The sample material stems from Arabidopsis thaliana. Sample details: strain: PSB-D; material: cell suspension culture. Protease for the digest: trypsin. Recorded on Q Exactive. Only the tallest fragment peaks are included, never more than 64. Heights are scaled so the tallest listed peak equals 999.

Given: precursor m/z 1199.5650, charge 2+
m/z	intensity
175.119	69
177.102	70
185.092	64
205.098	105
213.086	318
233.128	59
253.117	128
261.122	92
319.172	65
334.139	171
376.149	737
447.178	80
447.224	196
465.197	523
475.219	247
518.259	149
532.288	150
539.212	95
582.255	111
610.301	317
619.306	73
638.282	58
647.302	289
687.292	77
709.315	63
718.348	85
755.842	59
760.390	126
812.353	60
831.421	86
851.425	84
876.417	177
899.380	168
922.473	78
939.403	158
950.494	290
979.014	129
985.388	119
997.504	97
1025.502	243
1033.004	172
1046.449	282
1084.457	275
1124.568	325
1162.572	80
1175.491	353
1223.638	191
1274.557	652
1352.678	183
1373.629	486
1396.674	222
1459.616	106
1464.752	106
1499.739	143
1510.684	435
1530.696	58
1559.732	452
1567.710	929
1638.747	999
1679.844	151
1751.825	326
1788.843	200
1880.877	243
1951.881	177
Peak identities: 175.119 [y1 +R]; 319.172 [y3 +GS]; 610.301 [y5 +QY]; 812.353 [y7 +SD]; 899.380 [y8 +S]; 1046.449 [y9 +F]; 1175.491 [y10 +E]; 1274.557 [y11 +V]; 1373.629 [y12 +V]; 1510.684 [y13 +H]; 755.842 [y13^2]; 1567.710 [y14 +G]; 1638.747 [y15 +A]; 1751.825 [y16 +I]; 876.417 [y16^2]; 1880.877 [y17 +E]; 1033.004 [y19^2 +LA]; 205.098 [b2 +GF]; 334.139 [b3 +E]; 447.224 [b4 +L]; 518.259 [b5 +A]; 647.302 [b6 +E]; 760.390 [b7 +I]; 831.421 [b8 +A]; 1025.502 [b10 +GH]; 1124.568 [b11 +V]; 1223.638 [b12 +V]; 1352.678 [b13 +E]; 1499.739 [b14 +F]; 1788.843 [b17 +SSD]; 177.102 [a2]; 619.306 [a6]; 997.504 [a10]
Match: GFELAEIAGHVVEFSSDQYGSR, high
Mods: none | Monoisotopic mass: 2397.1237 Da | Error: -3.4 ppm | Explained intensity: 61% | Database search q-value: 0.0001 | Observed mass: 2397.115 Da | Order not shown by the fragments: G1-F2, S16-D17, Q18-Y19, G20-S21